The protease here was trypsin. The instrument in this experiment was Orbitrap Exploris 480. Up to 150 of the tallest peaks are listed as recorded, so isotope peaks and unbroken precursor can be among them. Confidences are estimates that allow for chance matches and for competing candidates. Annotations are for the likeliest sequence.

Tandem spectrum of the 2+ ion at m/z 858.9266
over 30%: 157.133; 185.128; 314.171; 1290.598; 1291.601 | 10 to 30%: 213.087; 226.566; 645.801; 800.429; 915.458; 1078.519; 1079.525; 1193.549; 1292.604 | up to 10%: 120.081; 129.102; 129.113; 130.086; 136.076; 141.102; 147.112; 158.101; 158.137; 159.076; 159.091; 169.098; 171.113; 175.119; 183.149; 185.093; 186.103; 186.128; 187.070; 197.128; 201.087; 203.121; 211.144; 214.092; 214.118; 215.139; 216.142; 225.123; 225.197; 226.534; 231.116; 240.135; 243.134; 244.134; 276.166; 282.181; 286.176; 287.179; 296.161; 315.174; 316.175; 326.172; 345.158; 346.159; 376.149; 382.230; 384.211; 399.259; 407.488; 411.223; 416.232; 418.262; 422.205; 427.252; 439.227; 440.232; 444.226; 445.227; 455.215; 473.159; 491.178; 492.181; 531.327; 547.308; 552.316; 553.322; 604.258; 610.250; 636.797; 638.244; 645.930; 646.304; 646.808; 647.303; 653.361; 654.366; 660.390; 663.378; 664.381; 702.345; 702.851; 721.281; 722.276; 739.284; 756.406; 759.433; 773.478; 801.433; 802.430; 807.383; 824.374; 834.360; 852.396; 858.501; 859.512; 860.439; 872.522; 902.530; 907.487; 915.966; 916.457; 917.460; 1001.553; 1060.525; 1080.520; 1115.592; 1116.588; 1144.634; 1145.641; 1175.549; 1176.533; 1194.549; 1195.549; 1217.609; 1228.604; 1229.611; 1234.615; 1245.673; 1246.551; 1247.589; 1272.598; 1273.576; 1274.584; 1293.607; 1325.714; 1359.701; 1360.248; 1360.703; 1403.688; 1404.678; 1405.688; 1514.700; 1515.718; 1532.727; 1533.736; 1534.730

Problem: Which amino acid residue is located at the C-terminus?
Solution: It is arginine (R).

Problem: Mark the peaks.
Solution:
175.119: y1 +R
276.166: y2 +T
439.227: y3 +Y
552.316: y4 +L
653.361: y5 +T
800.429: y6 +F
915.458: y7 +D
1078.519: y8 +Y
1193.549: y9 +D
1290.598: y10 +P
645.801: y10 2+
1403.688: y11 +L
702.345: y11 2+
1532.727: y12 +E
185.128: b2 +AI
314.171: b3 +E
427.252: b4 +L
422.205: y3-NH3
1272.598: y10-H2O
1273.576: y10-NH3
636.797: y10-H2O 2+
1514.700: y12-H2O
296.161: b3-H2O
157.133: a2
286.176: a3
399.259: a4
183.149: int(LP-CO)
185.093: int(PD-CO)
197.128: int(TL-H2O)
211.144: int(LP)
213.087: int(PD)
215.139: int(TL)
225.123: int(IE-H2O)
243.134: int(IE)
326.172: int(LPD)
376.149: int(PDY)
455.215: int(ELPD)
491.178: int(PDYD)
638.244: int(PDYDF)
120.081: immonium F
129.113: immonium R
136.076: immonium Y
158.137: a2 M+1
214.092: int(PD) M+1
216.142: int(TL) M+1
287.179: a3 M+1
315.174: b3 M+1
316.175: b3 M+2
440.232: y3 M+1
492.181: int(PDYD) M+1
553.322: y4 M+1
646.304: y10 2+ M+1
646.808: y10 2+ M+2
654.366: y5 M+1
702.851: y11 2+ M+1
801.433: y6 M+1
802.430: y6 M+2
916.457: y7 M+1
917.460: y7 M+2
1079.525: y8 M+1
1080.520: y8 M+2
1194.549: y9 M+1
1195.549: y9 M+2
1274.584: y10-NH3 M+1
1291.601: y10 M+1
1292.604: y10 M+2
1293.607: y10 M+3
1533.736: y12 M+1
1534.730: y12 M+2

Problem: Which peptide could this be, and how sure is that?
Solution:
#1 AIELPDYDFTLYTR, probability 99%